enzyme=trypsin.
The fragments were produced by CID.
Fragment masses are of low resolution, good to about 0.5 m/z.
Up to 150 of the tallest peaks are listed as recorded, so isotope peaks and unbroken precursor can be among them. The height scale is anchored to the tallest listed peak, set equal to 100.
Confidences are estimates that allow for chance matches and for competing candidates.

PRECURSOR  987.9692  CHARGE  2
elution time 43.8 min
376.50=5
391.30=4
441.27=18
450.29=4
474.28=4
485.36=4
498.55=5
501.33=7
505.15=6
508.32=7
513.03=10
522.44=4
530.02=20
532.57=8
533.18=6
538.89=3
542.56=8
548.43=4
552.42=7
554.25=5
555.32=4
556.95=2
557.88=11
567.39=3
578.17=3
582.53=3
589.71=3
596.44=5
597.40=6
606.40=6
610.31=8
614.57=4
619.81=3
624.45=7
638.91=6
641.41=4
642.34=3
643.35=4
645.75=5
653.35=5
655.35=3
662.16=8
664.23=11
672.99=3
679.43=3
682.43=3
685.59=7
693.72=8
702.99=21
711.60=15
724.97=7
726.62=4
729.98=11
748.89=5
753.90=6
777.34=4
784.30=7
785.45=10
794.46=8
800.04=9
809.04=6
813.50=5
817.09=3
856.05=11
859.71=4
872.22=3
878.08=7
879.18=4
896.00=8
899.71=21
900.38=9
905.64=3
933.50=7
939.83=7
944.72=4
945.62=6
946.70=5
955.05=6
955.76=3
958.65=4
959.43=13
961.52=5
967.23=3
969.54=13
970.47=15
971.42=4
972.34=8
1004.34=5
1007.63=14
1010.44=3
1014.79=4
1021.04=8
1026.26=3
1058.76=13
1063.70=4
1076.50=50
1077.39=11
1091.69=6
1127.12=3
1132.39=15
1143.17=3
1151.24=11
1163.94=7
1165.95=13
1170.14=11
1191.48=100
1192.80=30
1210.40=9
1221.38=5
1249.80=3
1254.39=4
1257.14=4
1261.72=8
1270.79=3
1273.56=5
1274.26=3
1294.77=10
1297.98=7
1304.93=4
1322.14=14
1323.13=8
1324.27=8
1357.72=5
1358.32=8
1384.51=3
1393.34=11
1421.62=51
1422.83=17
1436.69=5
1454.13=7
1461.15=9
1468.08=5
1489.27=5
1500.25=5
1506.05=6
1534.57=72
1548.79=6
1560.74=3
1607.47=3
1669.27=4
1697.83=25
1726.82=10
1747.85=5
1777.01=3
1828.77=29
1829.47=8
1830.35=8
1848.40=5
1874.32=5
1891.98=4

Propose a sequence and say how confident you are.
LAEQAERYDDMVLYMK, very strong

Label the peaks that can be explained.
y3 441.27
a5 485.36
b5 513.03
y4 554.25
y5 653.35
b12++ 711.60
y6 784.30
y14++ 896.00
b8 961.52
b9 1076.50
b9 M+1 1077.39
b10 1191.48
b12 1421.62
b13 1534.57
b14 1697.83
b15 1828.77

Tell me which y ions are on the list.
y3, y4, y5, y6 and y14.

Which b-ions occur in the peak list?
b5, b8, b9, b10, b12, b13, b14 and b15.

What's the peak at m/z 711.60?
m/z 711.60 corresponds to b12++, i.e. the first 12 residues (LAEQAERYDDMV), charge 2+.